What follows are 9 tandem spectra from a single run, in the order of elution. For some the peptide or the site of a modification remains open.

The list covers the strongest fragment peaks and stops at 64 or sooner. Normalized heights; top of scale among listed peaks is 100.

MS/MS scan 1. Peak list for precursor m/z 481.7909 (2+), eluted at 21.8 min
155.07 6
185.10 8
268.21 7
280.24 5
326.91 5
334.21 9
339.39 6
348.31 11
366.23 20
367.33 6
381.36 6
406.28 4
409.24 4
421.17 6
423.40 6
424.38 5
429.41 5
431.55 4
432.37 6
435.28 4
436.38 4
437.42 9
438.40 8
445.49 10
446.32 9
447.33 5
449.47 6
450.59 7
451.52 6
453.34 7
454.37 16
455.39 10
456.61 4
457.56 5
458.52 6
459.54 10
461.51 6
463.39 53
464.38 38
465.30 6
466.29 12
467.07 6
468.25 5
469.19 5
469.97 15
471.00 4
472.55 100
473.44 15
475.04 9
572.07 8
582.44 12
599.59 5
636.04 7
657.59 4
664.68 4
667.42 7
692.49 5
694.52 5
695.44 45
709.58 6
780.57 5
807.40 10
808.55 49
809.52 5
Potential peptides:
#1 SR(+10)AEQLIK(+8): 99%
Matched intensity: 39%
Taxon: Staphylococcus aureus
Neutral mass: 961.567 Da
Annotated peaks:
268.21 → y(2)
348.31 → b(6)^2
381.36 → y(3)
436.38 → b(4)-18
437.42 → b(4)-17
454.37 → b(4)
472.55 → parent-18^2
582.44 → b(5)
692.49 → y(6)-17
695.44 → b(6)
709.58 → y(6)
808.55 → b(7)
809.52 → b(7) M+1

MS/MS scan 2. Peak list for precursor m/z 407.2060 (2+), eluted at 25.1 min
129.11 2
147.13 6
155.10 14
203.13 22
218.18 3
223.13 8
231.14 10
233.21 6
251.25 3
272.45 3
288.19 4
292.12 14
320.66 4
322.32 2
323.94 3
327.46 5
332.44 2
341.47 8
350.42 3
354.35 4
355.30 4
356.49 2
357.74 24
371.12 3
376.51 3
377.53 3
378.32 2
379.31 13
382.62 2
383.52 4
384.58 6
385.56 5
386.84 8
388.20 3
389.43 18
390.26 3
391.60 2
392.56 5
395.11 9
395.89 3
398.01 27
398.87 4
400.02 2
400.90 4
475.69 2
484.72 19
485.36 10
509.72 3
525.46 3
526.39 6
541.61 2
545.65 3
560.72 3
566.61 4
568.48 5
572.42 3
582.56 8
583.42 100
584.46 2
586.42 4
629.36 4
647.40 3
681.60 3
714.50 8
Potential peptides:
#1 VMGFGHR(+10): 99%
Matched intensity: 43%
Taxon: Staphylococcus aureus
Neutral mass: 812.397 Da
Annotated peaks:
203.13 → a(2)
231.14 → b(2)
288.19 → b(3)
292.12 → y(5)^2
322.32 → y(2)
357.74 → y(6)^2
379.31 → y(3)
526.39 → y(4)
583.42 → y(5)
584.46 → y(5) M+1
629.36 → b(6)
714.50 → y(6)

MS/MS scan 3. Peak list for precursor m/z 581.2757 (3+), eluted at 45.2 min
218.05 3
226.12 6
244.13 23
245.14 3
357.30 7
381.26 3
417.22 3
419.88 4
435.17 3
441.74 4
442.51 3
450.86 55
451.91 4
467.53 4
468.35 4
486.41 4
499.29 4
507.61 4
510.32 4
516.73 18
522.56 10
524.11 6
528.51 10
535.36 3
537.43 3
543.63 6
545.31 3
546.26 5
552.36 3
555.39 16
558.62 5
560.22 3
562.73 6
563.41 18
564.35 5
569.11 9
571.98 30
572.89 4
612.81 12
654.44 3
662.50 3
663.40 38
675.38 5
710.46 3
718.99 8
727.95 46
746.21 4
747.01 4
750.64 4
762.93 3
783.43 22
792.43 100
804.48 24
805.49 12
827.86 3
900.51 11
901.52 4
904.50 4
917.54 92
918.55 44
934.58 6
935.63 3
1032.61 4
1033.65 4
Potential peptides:
#1 SAEETDN(deam)GVKVTYEAK: 90%
Matched intensity: 37%
Neutral mass: 1740.805 Da
Annotated peaks:
218.05 → y(2)
417.22 → b(4)
510.32 → y(4)
516.73 → b(10)^2
555.39 → y(10)^2
612.81 → y(11)^2
663.40 → y(12)^2
710.46 → y(6)
718.99 → y(13)-18^2
727.95 → y(13)^2
762.93 → b(14)^2
783.43 → y(14)-18^2
792.43 → y(14)^2
827.86 → y(15)^2
904.50 → b(9)
1032.61 → b(10)

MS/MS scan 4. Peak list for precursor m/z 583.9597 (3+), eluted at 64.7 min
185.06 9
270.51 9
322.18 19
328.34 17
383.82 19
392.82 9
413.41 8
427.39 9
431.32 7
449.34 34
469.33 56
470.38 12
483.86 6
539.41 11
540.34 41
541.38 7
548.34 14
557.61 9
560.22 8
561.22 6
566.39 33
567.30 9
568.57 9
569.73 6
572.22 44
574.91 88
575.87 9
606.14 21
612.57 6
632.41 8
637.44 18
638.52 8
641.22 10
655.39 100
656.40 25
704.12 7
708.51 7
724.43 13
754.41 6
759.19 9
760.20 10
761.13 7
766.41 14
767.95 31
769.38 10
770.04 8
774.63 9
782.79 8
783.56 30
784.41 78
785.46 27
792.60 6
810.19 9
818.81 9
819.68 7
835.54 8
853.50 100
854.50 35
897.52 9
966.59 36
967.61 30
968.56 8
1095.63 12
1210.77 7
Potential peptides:
#1 IVR(+10)EESELEDAFHR(+10): 99%
Matched intensity: 66%
Taxon: Staphylococcus aureus
Neutral mass: 1748.857 Da
Annotated peaks:
185.06 → y(1)
322.18 → y(2)
328.34 → y(5)^2
392.82 → y(6)^2
427.39 → b(7)^2
449.34 → y(7)^2
469.33 → y(3)
470.38 → y(3) M+1
483.86 → b(8)^2
539.41 → b(9)-18^2
540.34 → y(4)
541.38 → y(4) M+1
548.34 → b(9)^2 or y(9)-18^2
557.61 → y(9)^2
606.14 → b(10)^2
632.41 → b(11)-18^2
637.44 → b(5)
638.52 → b(5) M+1
655.39 → y(5)
656.40 → y(5) M+1
724.43 → b(6)
766.41 → y(6)-18
769.38 → y(12)^2
774.63 → b(13)-18^2
783.56 → b(13)^2
784.41 → y(6)
785.46 → y(6) M+1
810.19 → y(13)-18^2
818.81 → y(13)^2
853.50 → b(7)
854.50 → b(7) M+1
897.52 → y(7)
966.59 → b(8)
1095.63 → b(9)
1210.77 → b(10)

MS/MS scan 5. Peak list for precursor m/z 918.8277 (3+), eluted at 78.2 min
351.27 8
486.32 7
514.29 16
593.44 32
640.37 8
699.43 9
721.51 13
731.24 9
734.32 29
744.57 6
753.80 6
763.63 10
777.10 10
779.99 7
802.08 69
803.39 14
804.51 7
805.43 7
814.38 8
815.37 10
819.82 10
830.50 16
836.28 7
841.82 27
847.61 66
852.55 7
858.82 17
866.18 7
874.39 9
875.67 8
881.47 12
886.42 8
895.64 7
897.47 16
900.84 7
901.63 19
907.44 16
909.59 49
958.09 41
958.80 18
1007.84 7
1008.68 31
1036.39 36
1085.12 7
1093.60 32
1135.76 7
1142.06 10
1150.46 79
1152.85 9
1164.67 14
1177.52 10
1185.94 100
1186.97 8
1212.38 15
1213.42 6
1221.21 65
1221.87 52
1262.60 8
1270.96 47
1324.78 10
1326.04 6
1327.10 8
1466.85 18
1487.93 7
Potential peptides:
#1 LTVAANNGVAQIK(+8)PTNSGLYTTVYDK(+8): 90%
Matched intensity: 52%
Neutral mass: 2753.461 Da
Annotated peaks:
514.29 → y(4)-18
734.32 → y(6)
802.08 → y(14)^2
847.61 → y(24)^3
858.82 → y(15)^2
881.47 → y(25)^3
897.47 → y(7)
958.09 → y(17)^2
1007.84 → y(18)^2
1036.39 → y(19)^2
1135.76 → b(12)-17
1150.46 → y(21)^2
1152.85 → b(12) or b(23)-18^2
1185.94 → y(22)^2
1212.38 → y(23)-18^2
1221.21 → y(23)^2
1270.96 → y(24)^2
1466.85 → y(13)

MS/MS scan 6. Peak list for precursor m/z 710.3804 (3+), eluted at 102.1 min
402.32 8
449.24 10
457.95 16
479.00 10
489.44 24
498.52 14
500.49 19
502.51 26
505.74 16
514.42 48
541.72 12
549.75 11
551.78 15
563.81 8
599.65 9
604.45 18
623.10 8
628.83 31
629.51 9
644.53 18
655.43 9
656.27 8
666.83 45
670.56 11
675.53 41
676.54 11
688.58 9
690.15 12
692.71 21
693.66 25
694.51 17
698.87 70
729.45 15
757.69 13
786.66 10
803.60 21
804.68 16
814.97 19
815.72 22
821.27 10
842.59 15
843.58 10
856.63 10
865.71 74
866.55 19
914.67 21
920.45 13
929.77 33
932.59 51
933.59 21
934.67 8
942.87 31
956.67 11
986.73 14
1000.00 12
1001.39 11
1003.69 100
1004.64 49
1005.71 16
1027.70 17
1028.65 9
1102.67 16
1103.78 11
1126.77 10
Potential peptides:
#1 (+26)-MNKTDLINAVAEQADLTKK: 80%
#2 something unlisted: 20%
Neutral mass: 2128.119 Da
Annotated peaks:
402.32 → y(7)^2
479.00 → b(8)^2
489.44 → y(4)
502.51 → y(9)^2
514.42 → b(9)^2
563.81 → b(10)^2
599.65 → b(11)^2
604.45 → y(5)
644.53 → y(12)^2
675.53 → y(6)
676.54 → y(6) M+1
729.45 → b(6)
757.69 → y(14)^2
803.60 → y(7)
814.97 → y(15)^2
821.27 → b(15)^2
842.59 → b(7)
843.58 → b(7) M+1
865.71 → y(16)^2
929.77 → y(17)^2
932.59 → y(8)
933.59 → y(8) M+1
956.67 → b(8)
986.73 → y(18)^2
1003.69 → y(9)
1004.64 → y(9) M+1
1027.70 → b(9)
1028.65 → b(9) M+1
1102.67 → y(10)
1103.78 → y(10) M+1
1126.77 → b(10)

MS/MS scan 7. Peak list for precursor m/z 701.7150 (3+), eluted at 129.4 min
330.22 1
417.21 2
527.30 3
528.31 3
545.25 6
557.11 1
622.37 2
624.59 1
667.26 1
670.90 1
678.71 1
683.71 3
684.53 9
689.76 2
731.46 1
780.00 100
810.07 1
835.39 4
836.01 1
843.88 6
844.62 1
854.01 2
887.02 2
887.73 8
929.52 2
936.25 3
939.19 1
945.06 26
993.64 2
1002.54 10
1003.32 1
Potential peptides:
#1 VDDSQPAFINDILK(+8)VEGVK(+8): 90%
Matched intensity: 79%
Taxon: Staphylococcus aureus
Neutral mass: 2102.123 Da
Annotated peaks:
527.30 → b(5)-18
545.25 → b(5)
622.37 → y(11)^2
780.00 → y(14)^2
843.88 → y(15)^2
887.73 → y(16)^2
936.25 → y(17)-18^2
945.06 → y(17)^2
993.64 → y(18)-18^2
1002.54 → y(18)^2

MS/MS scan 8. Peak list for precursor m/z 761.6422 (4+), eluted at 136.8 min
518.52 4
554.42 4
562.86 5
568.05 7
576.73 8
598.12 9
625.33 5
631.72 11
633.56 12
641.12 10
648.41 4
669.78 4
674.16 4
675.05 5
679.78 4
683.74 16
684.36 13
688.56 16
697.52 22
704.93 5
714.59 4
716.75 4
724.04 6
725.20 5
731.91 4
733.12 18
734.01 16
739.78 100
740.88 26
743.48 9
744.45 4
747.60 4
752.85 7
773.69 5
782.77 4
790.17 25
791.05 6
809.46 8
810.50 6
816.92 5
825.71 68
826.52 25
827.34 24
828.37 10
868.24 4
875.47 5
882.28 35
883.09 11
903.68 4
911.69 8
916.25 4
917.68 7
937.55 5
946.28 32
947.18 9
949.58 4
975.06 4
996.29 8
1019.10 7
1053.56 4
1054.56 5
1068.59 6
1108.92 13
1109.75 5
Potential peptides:
#1 VHETDTGSPEVQIAVLTAEINAVN(deam)EHLR: 45%
#2 VHETDTGSPEVQIAVLTAEIN(deam)AVNEHLR: 25%
#3 VHETDTGSPEVQIAVLTAEINAVNEHLR at M+1: 15%
#4 something unlisted: 15%
Taxon: Staphylococcus aureus
Neutral mass: 3042.540 Da
Annotated peaks, assuming the first:
576.73 → b(11)^2
631.72 → y(17)^3 or b(12)-18^2
641.12 → b(12)^2
684.36 → y(12)^2
697.52 → b(13)^2
733.12 → b(14)^2
739.78 → y(20)^3
825.71 → y(15)^2
882.28 → y(16)^2
946.28 → y(17)^2
996.29 → y(18)^2
1053.56 → b(10)
1108.92 → y(20)^2

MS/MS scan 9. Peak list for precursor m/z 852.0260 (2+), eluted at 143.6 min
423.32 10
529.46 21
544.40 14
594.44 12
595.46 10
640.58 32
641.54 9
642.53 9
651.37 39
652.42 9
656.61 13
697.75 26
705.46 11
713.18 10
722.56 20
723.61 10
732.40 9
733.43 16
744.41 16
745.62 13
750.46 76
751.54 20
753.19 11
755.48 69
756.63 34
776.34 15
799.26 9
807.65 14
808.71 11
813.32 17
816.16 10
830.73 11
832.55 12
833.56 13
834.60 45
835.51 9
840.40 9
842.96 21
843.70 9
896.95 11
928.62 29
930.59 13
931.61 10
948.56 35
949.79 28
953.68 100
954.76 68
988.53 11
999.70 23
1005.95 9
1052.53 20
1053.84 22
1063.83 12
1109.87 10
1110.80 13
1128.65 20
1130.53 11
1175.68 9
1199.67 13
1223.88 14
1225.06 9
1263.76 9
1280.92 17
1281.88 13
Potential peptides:
#1 (+26)-LAVIGNGVVVDPVALLK: 75%
#2 something unlisted: 25%
Neutral mass: 1702.037 Da
Annotated peaks:
423.32 → b(4)
594.44 → b(6)
640.58 → y(6)
641.54 → y(6) M+1
651.37 → b(7)
652.42 → b(7) M+1
732.40 → b(8)-18
733.43 → b(8)-17
750.46 → b(8)
751.54 → b(8) M+1
755.48 → y(7)
756.63 → y(7) M+1
832.55 → b(9)-17
842.96 → parent-18^2
930.59 → b(10)-18
948.56 → b(10)
953.68 → y(9)
954.76 → y(9) M+1
1052.53 → y(10)
1109.87 → y(11)
1223.88 → y(12)
1225.06 → y(12) M+1
1263.76 → y(13)-17
1280.92 → y(13)
1281.88 → y(13) M+1

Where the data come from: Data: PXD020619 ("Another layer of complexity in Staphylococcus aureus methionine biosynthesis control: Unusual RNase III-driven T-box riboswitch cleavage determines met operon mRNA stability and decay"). Sample: Staphylococcus aureus subsp. aureus str. Newman. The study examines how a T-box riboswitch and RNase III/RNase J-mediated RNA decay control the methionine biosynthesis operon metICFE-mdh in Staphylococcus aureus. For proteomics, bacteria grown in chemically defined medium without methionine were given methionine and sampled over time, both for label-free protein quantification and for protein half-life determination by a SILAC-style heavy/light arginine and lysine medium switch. The digest was prepared with trypsin. Which fragmentation method? CID. MS2 resolution: low (0.5 m/z tolerance).